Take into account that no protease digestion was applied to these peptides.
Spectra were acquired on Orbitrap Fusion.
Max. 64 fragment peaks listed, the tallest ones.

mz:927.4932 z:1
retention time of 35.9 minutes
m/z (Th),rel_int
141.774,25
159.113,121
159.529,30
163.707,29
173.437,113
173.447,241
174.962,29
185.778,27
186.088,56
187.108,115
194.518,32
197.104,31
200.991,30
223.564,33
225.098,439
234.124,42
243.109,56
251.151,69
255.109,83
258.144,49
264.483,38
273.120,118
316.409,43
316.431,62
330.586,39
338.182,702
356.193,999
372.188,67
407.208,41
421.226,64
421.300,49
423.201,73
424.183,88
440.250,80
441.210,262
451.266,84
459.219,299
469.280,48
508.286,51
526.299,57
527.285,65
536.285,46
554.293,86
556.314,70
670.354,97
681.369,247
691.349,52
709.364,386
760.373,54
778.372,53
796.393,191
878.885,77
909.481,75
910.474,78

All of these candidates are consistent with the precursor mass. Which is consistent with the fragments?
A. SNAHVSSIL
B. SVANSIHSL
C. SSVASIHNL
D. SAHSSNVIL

Candidate B, SVANSIHSL. Matched fragment ions of the b and y series: 2 for A, 10 for B, 1 for C and 1 for D.

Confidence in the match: confident
Identified fragments:
| m/z | ion |
|---|---|
| 356.19 | y3 |
| 338.18 | y3-H2O |
| 225.10 | int HS |
| 709.36 | b7 |
| 459.22 | b5 |
| 441.21 | b5-H2O |
| 681.37 | a7 |
| 796.39 | b8 |
| 159.11 | a2 |
| 273.12 | int ANS |
| 187.11 | b2 |
| 670.35 | y6 |
| 554.29 | b6-H2O |
| 451.27 | y4-H2O |
| 255.11 | int ANS-H2O |
| 910.47 | prec-NH3 |
| 909.48 | prec-H2O |
| 556.31 | y5 |
| 251.15 | int IH |
| 372.19 | b4 |
| 186.09 | int AN |
| 778.37 | b8-H2O |
| 691.35 | b7-H2O |
| 258.14 | b3 |
| 469.28 | y4 |
| 197.10 | int HS-CO |